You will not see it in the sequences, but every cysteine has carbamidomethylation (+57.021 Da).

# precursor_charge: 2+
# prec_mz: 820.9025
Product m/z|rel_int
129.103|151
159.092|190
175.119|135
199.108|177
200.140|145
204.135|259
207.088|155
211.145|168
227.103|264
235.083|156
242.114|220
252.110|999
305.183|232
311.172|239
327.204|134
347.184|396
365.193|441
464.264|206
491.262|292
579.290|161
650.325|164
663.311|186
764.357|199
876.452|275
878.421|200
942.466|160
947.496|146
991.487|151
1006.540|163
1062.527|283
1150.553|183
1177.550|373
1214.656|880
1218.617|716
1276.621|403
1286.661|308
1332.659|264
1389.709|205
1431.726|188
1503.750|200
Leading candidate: HNIVDALNTGDWTGK
P(correct): 0.99
PTMs: none
Theoretical neutral mass: 1639.7954 Da
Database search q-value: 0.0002
Source protein: Malyl-CoA lyase (mcl1, A0ABY3Z085)
Position in protein: 62-76
Neutral mass: 1639.790 Da
Order taken from the database: L7-N8, G10-D11, G14-K15
Labelled peaks:
  129.103 y1-H2O
  159.092 immonium W
  204.135 y2
  235.083 b2-NH3
  252.110 b2
  305.183 y3
  327.204 int(NIV)
  347.184 b3-H2O
  365.193 b3
  464.264 b4
  491.262 y4
  579.290 b5
  650.325 b6
  663.311 y6
  764.357 y7
  991.487 y9
  1062.527 y10
  1150.553 b11
  1177.550 y11
  1276.621 y12
  1389.709 y13
  1503.750 y14

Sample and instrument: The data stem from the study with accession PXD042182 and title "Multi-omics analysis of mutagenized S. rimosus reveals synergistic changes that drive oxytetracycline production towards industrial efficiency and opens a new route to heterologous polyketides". Species of origin: Streptomyces rimosus subsp. rimosus. Conditions of this sample: material: cells. Digestion of the proteins employed trypsin. The spectra were recorded on Q Exactive HF. Fragment m/z values are singly charged equivalents where a charge could be assigned, and as recorded otherwise.